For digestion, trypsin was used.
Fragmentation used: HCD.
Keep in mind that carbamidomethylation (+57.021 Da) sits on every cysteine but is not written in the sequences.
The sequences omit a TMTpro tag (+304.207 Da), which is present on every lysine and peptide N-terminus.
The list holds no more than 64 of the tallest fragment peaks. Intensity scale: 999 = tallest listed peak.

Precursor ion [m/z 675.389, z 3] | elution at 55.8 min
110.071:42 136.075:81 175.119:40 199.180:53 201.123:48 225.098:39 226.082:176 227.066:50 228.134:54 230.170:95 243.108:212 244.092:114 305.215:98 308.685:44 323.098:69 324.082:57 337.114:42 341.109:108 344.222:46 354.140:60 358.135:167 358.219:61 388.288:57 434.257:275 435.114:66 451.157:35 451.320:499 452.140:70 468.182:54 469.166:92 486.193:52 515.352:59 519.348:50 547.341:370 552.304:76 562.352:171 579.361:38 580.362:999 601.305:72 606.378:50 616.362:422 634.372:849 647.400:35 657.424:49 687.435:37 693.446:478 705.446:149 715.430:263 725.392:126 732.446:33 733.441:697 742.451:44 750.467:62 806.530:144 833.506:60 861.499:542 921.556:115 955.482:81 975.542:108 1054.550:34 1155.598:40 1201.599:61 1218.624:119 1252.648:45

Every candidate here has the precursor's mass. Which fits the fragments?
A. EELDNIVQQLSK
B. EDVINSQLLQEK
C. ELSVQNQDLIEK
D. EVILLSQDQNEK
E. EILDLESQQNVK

C, that is, ELSVQNQDLIEK.

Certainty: almost certain
Interpreted peaks:
m/z 201.123: LS internal
m/z 228.134: VQ internal
m/z 243.108: QN internal
m/z 244.092: QD internal
m/z 305.215: cleaved tag
m/z 358.135: NQD internal
m/z 434.257: b1
m/z 451.320: y1
m/z 486.193: QNQD internal
m/z 519.348: a2
m/z 547.341: b2
m/z 562.352: y2-H2O
m/z 580.362: y2
m/z 606.378: a3
m/z 616.362: b3-H2O
m/z 634.372: b3
m/z 693.446: y3
m/z 705.446: a4
m/z 715.430: b4-H2O
m/z 733.441: b4
m/z 806.530: y4
m/z 833.506: a5
m/z 861.499: b5
m/z 921.556: y5
m/z 975.542: b6
m/z 1201.599: b8-NH3
m/z 1218.624: b8